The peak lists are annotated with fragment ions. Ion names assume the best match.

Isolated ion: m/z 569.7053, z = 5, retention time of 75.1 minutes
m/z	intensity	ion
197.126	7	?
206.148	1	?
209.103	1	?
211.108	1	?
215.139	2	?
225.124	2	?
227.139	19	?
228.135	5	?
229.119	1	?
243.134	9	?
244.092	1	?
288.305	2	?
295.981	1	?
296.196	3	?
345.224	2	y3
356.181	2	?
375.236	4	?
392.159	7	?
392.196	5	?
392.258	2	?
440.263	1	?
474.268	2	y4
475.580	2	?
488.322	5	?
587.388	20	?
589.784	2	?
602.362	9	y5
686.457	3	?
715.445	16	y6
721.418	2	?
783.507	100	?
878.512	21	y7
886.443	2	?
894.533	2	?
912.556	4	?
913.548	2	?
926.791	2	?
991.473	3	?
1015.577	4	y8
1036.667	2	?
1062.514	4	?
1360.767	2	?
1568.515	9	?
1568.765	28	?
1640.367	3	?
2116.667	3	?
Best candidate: AIVQIDGAPFRQWFEAHYLKELGR
Confidence: 0.90
Modifications: none
Formula: C133H198N36O34
Calculated monoisotopic mass: 2843.4871 Da
Precursor error: +1.1 ppm
Explained intensity: 17%
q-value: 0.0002
Precursor neutral mass: 2843.490 Da

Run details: Organism: Schistosoma mansoni. Sample details: material: esophageal fragment; time: adult, 45 days after mouse infection. Digestion was done with trypsin.